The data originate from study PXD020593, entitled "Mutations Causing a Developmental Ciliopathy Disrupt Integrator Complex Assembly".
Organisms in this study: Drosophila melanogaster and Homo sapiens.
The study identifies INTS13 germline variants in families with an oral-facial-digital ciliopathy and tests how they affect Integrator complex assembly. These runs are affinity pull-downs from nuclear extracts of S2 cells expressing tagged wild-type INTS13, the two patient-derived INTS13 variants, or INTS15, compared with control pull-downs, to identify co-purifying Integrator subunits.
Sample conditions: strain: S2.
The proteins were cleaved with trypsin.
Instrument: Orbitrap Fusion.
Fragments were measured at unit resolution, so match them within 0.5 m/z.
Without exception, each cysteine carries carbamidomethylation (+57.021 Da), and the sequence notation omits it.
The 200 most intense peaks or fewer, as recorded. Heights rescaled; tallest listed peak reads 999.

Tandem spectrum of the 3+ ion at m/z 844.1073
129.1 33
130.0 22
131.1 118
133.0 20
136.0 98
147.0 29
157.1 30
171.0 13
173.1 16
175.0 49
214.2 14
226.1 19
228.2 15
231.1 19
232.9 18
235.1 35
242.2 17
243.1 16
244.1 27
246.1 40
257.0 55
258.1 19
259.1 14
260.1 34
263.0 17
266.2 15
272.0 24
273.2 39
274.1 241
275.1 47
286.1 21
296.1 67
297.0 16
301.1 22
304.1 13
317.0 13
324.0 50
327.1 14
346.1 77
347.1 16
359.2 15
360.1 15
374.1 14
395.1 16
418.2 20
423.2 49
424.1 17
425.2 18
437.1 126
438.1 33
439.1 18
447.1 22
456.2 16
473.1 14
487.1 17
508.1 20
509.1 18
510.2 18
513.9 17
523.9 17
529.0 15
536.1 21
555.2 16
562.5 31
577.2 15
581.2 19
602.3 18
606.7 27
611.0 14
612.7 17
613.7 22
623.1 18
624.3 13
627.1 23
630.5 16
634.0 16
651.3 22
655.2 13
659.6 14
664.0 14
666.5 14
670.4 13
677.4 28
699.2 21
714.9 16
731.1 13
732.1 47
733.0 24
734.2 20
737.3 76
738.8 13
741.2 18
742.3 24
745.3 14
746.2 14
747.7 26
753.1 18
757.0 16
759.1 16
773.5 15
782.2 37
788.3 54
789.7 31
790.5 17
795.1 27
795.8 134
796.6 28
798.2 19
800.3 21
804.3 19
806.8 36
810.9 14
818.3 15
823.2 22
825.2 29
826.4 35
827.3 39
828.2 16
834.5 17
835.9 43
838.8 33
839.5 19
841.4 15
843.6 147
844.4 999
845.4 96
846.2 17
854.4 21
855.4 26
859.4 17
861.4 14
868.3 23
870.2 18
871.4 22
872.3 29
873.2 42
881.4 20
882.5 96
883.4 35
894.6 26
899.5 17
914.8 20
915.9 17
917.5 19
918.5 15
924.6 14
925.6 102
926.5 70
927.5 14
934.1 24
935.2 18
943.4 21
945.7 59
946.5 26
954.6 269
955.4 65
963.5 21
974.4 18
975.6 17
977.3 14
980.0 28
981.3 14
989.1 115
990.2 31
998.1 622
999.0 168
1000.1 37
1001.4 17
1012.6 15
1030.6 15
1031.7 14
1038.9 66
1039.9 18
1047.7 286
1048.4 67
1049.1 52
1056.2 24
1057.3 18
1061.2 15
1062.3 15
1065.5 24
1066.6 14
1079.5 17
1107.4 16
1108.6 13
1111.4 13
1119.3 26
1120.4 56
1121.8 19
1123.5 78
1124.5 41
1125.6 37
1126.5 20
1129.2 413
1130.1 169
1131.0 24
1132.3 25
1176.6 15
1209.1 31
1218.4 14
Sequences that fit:
1) ICYVSGSSTLTTHPRPINQSALK (very high, 99%)
Mods: only the fixed ones
Chemical formula: C109H180N32O35S
Calculated mass: 2529.3010 Da
Share of listed intensity explained: 32%
Backbone bonds with an ion: 12 of 22
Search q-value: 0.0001
From protein: Integrator complex subunit 9 (IntS9, Q95TS5)
Protein positions: 233-255
Precursor neutral mass: 2529.300 Da
Residues whose order the peaks leave open: I1-C2, G6-S7, L10-H13, P14-P16, I17-Q19, S20-A21
Ion assignments: 136.0 imm Y; 260.1 y2; 274.1 b2; 418.2 y4; 437.1 b3; 438.1 b3 isotope; 773.5 y7; 788.3 y14 2+; 795.8 b22 3+; 854.4 b8; 882.5 y16 2+; 945.7 y18-H2O 2+; 954.6 y18 2+; 989.1 y19-H2O 2+; 998.1 y19 2+; 1047.7 y20 2+; 1123.5 y10; 1124.5 y10 isotope; 1129.2 y21 2+